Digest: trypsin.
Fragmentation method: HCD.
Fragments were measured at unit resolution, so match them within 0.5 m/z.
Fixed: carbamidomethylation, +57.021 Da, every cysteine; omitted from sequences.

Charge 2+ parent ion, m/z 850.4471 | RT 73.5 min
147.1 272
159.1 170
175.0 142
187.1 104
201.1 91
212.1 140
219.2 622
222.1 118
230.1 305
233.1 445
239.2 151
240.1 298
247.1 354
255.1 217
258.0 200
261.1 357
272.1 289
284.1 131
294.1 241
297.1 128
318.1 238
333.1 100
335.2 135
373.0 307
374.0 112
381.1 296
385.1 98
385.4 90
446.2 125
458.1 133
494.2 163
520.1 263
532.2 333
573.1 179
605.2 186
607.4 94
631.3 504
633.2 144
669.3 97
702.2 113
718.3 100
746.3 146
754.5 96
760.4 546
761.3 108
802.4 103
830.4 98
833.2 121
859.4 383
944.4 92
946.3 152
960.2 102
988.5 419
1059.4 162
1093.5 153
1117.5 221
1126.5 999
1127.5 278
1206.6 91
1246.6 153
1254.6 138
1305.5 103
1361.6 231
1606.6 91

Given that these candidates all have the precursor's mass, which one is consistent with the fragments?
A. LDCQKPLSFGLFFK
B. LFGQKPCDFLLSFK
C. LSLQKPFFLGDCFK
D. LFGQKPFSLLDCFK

Answer: B, LFGQKPCDFLLSFK.

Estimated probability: 99%
Peak identities: y1 (147.1), a2 (233.1), b2 (261.1), y2 (294.1), b3 (318.1), y3 (381.1), b4 (446.2), y4 (494.2), y5 (607.4), y6 (754.5), b8 (946.3), b9 (1093.5), y9 (1126.5), y9 13C (1127.5), b10 (1206.6), y10 (1254.6)